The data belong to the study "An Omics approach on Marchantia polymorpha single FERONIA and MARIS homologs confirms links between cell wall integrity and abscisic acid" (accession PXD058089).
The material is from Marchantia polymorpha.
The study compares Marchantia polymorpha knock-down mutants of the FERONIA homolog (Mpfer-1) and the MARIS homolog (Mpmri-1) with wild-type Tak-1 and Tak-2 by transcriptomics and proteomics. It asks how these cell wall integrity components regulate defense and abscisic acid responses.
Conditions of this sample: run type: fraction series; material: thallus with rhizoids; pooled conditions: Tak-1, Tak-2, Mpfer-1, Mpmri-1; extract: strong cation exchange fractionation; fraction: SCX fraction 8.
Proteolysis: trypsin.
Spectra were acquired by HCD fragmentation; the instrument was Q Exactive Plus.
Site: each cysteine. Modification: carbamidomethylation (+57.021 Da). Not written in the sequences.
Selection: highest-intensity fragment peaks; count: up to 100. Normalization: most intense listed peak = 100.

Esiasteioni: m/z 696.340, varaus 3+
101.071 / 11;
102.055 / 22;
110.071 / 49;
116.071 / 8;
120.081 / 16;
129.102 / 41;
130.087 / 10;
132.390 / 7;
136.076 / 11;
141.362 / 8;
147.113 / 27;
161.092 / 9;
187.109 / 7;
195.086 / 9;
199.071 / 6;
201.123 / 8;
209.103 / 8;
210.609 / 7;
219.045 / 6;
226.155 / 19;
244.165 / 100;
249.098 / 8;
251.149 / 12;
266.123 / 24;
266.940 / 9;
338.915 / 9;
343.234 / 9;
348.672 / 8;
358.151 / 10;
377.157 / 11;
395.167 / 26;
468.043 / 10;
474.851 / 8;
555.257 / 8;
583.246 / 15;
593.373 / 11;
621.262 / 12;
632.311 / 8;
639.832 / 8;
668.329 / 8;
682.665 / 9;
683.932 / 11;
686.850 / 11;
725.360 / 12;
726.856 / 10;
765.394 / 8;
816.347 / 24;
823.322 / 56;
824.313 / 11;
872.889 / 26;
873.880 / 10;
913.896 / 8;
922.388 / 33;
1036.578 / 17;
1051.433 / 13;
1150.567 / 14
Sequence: HQEPESDVENSEIHLVPK
ID confidence: near certain
Modifications: none
Share of listed intensity explained: 67%
Cleavages seen: 12 of 17
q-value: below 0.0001
Protein's organism: Marchantia polymorpha
Residues the ladder does not order: H1-Q2, P4-E5, S6-D7, S11-I13
Explained peaks:
101.071: Imm-Q
102.055: Imm-E
110.071: Imm-H
129.102: y1-18
130.087: y1-17
147.113: y1
226.155: y2-18
244.165: y2
249.098: b2-17
251.149: internal IH
266.123: b2
343.234: y3
377.157: b3-18
395.167: b3
583.246: b10^2+
593.373: y5
621.262: b5
725.360: y13-17^2+
816.347: b14^2+
823.322: b7
872.889: b15^2+
922.388: b8
1036.578: y9
1051.433: b9